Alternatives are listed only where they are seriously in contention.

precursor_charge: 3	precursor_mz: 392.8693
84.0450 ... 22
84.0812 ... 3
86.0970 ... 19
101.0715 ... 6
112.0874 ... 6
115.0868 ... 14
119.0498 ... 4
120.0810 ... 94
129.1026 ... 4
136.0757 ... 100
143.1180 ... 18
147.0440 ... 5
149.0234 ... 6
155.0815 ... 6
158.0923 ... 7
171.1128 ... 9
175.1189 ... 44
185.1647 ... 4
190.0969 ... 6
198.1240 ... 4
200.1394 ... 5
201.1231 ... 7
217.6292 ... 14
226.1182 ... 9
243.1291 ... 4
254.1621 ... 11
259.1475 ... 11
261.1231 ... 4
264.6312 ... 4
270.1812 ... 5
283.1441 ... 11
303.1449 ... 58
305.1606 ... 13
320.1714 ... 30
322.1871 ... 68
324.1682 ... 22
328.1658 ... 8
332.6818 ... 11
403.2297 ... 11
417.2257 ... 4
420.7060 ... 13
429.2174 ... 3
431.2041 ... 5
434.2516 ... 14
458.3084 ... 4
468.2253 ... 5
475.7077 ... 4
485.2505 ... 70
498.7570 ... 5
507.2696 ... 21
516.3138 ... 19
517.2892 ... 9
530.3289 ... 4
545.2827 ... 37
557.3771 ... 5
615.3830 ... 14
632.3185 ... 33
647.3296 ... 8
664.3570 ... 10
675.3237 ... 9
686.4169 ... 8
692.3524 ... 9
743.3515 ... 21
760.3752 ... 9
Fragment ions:
y1	175.12
y2	322.19
y3	485.25
y3^2	243.13
y4	632.32
y5	760.38
y6^2	429.22
y7^2	507.27
b2	320.17
b3	417.23
b4	545.28
b5	692.35
y1-NH3	158.09
y2-NH3	305.16
y3-NH3	468.23
y5-NH3	743.35
y6-NH3^2	420.71
y7-NH3^2	498.76
b2-NH3	303.14
b4-NH3^2	264.63
b5-NH3	675.32
a4	517.29
a5	664.36
int(PQ-CO)	198.12
int(PQ)	226.12
int(RP)	254.16
Q-NH3 immonium	84.05
Q immonium	101.07
R-NH3 immonium	112.09
F immonium	120.08
Y immonium	136.08
Candidates, best first:
1. YRPQFYFR [0.99]
Formula: C58H77N15O12
Calculated mass: 1175.5876 Da
Mass error: -1.3 ppm
Intensity explained: 72%
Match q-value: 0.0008
Taxon: Paracoccus denitrificans

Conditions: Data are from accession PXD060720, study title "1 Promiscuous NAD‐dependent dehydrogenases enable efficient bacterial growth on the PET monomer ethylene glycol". Species of origin: Paracoccus denitrificans SD1. Conditions of this sample: material: cells. The digest was prepared with trypsin. Spectra from Orbitrap Exploris 480, fragmentation method HCD.